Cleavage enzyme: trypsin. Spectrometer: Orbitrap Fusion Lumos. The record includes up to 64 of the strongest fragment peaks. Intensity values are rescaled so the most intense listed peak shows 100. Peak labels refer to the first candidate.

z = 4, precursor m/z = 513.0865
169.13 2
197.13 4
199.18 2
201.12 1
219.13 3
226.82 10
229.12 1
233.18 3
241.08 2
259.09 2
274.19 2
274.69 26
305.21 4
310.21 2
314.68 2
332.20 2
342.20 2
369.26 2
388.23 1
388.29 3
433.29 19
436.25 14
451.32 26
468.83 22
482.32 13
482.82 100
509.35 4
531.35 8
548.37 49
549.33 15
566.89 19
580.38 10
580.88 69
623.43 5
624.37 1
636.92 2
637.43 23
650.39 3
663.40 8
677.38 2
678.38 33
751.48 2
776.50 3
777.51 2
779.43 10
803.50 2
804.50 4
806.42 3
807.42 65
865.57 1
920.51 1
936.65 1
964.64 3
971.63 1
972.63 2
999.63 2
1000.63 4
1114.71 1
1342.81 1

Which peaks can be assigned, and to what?
169.13 → int(VP-CO)
197.13 → int(VP)
201.12 → int(ID-CO)
229.12 → int(ID)
274.69 → y2²⁺
305.21 → intact tag
310.21 → int(PVL)
332.20 → y3²⁺
342.20 → int(LID)
369.26 → b1²⁺
433.29 → b3²⁺
451.32 → y1
482.82 → b4²⁺
531.35 → b5²⁺
548.37 → y2
580.88 → b6²⁺
637.43 → b7²⁺
663.40 → y3
751.48 → b9²⁺
865.57 → b3
936.65 → a4
964.64 → b4

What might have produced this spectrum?
(tmtpro)-K(tmtpro)AGVPVLIDPK(tmtpro)
Estimated probability: 0.99

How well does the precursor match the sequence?
Error -0.5 ppm vs. calculated m/z 513.0868.

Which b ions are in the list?
b1, b3, b4, b5, b6, b7 and b9.